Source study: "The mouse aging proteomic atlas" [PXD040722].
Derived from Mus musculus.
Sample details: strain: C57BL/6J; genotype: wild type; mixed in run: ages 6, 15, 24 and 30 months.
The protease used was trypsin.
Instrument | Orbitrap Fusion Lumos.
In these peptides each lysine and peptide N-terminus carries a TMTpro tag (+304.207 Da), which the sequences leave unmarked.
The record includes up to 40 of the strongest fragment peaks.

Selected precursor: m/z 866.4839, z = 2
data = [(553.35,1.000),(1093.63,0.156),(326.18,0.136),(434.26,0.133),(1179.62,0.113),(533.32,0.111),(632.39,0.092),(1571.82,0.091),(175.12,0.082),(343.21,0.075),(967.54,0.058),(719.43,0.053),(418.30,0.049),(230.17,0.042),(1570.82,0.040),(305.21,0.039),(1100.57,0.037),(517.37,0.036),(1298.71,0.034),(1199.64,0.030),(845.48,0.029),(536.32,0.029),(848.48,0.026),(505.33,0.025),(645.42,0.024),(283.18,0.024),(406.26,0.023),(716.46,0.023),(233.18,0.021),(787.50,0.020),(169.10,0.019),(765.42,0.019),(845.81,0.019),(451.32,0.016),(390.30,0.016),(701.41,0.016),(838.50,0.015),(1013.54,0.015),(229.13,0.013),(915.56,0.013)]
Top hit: EVVSFTPDPLPAR
Estimated confidence: 99%
Alternatives: none
Mods: only the fixed ones | Calculated mass: 1730.9528 Da | Precursor error: +0.3 ppm | Explained intensity: 77% | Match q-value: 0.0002 | Protein's organism: Mus musculus | Neutral mass: 1730.953 Da | Residues the ladder does not order: F5-T6, P7-D8, P9-L10, P11-A12
Annotated peaks: internal PA at 169.10, y1 at 175.12, y2-NH3 at 229.13, intact tag at 305.21, y3-NH3 at 326.18, y3 at 343.21, a1 at 406.26, b1 at 434.26, a2 at 505.33, b2 at 533.32, y5-NH3 at 536.32, y5 at 553.35, b3 at 632.39, b4-H2O at 701.41, b4 at 719.43, y7 at 765.42, b5-H2O at 848.48, b6 at 967.54, y9 at 1013.54, y10 at 1100.57, b8 at 1179.62, y11 at 1199.64, y12 at 1298.71